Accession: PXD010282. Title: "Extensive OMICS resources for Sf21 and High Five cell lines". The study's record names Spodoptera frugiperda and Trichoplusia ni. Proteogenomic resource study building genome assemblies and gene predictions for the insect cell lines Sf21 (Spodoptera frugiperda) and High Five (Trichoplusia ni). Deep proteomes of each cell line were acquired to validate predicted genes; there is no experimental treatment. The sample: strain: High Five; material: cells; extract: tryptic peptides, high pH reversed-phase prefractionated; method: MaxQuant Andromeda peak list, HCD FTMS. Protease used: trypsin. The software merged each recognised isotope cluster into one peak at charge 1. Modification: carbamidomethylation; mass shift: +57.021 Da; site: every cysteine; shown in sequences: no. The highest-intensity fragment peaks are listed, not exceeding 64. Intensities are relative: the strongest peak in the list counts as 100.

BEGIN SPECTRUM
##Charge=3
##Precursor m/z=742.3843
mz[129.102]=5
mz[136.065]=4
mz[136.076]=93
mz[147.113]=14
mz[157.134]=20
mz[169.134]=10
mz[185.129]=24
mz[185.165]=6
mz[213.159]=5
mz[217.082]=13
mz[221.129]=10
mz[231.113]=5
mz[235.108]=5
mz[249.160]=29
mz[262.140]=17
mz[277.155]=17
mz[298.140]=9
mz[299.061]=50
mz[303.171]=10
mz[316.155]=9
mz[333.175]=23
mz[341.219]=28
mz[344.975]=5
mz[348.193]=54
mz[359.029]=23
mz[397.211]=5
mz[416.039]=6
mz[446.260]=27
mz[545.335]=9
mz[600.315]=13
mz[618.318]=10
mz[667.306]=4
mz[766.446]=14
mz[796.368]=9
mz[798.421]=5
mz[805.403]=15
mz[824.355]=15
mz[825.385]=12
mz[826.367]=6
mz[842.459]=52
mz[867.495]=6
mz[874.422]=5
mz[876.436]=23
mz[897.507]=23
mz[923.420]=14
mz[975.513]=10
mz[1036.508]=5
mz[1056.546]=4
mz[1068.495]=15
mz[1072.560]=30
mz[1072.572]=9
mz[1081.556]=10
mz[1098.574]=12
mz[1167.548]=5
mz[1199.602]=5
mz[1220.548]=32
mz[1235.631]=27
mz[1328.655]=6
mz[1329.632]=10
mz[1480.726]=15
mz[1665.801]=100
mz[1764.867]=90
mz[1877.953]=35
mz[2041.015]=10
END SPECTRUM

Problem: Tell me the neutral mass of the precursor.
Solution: Computed: 2224.131 Da. Method: (m/z − 1.00728) × 3.

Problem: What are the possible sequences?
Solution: LAYLVGQNMHQQPAEVLADK (0.99)

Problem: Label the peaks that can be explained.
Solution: 1665.801 = y15; 136.076 = imm Y; 1764.867 = y16; 348.193 = b3; 842.459 = y8; 1877.953 = y17; 249.160 = YL-CO internal; 446.260 = y4; 1235.631 = y11; 185.129 = b2; 333.175 = y3; 157.134 = a2; 277.155 = YL internal; 262.140 = y2; 1480.726 = b13; 147.113 = y1; 1098.574 = y10; 1081.556 = y10-NH3; 2041.015 = y18; 618.318 = y11^2; 545.335 = y5; 796.368 = y14-NH3^2; 298.140 = PAE internal; 316.155 = y3-NH3; 185.165 = LV-CO internal; 129.102 = y1-H2O; 213.159 = LV internal; 874.422 = y16-NH3^2; 235.108 = AY internal; 1056.546 = y19^2

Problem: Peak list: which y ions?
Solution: y1, y2, y3, y4, y5, y8, y10, y11, y15, y16, y17, y18 and y19.

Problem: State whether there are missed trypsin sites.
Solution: None were missed.